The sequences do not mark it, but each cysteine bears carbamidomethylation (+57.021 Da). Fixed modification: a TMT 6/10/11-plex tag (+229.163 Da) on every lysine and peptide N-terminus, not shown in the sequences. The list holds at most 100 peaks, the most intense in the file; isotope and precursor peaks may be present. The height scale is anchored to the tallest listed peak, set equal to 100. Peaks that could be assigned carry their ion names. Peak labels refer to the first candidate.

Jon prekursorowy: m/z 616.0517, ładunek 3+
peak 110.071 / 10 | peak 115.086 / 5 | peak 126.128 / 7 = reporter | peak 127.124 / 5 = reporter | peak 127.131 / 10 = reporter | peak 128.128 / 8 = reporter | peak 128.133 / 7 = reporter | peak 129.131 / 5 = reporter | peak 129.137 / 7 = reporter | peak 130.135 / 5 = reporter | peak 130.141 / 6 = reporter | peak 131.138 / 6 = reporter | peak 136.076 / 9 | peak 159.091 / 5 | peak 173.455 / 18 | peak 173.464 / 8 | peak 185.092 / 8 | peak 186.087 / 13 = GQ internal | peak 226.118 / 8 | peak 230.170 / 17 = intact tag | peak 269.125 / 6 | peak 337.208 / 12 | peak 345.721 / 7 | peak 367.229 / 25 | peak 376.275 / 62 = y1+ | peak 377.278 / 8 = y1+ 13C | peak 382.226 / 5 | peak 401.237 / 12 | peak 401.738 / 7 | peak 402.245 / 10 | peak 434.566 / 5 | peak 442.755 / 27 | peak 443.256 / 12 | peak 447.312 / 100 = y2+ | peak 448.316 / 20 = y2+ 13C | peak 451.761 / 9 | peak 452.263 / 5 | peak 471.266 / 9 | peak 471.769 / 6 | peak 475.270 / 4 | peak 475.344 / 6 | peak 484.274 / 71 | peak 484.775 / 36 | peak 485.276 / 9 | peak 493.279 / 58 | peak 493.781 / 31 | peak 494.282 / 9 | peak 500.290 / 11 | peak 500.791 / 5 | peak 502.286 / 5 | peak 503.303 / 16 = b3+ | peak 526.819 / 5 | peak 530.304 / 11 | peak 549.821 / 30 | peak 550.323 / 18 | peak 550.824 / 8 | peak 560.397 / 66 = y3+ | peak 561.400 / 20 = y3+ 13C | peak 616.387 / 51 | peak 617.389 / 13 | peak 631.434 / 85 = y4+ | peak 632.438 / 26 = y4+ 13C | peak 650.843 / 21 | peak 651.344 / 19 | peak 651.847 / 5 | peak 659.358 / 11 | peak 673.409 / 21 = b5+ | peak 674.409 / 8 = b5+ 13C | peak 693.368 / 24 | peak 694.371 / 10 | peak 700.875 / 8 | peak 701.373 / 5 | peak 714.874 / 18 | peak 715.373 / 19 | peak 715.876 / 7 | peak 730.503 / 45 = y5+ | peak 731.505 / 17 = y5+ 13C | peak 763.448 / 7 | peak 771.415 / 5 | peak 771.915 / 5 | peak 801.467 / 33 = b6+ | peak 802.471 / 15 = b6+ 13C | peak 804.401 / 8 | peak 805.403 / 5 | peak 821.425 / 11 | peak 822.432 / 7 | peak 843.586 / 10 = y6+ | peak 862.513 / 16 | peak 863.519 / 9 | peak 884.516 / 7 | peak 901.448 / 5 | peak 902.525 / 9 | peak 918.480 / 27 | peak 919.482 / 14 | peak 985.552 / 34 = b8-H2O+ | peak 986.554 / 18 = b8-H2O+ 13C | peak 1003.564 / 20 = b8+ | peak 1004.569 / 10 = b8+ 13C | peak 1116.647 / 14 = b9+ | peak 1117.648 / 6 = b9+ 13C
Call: ATTIGQTTLVAIAK (near certain)
Molecular formula: C77[13C]8H150N18[15N]2O24 | Calculated monoisotopic mass: 1845.1341 Da | Intensity explained: 46% | Bond coverage: 9 of 13 | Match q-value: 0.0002 | Organism: Homo sapiens
Apparently also in the isolation window: HPWIVHWDQLPQYQLNR [z=4] - 402.245 (y3+); 530.304 (y4+); 693.368 (y5+); 763.448 (b4+); 821.425 (y6+); 862.513 (b5+); 918.480 (y7+)

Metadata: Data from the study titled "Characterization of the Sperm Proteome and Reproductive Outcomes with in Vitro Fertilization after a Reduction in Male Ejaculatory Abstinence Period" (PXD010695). Derived from Homo sapiens. Sample details: material: sperm from semen; clinical group: normal. Enzymatic digestion was performed using trypsin. MS2 spectra: HCD, acquired on Orbitrap Fusion.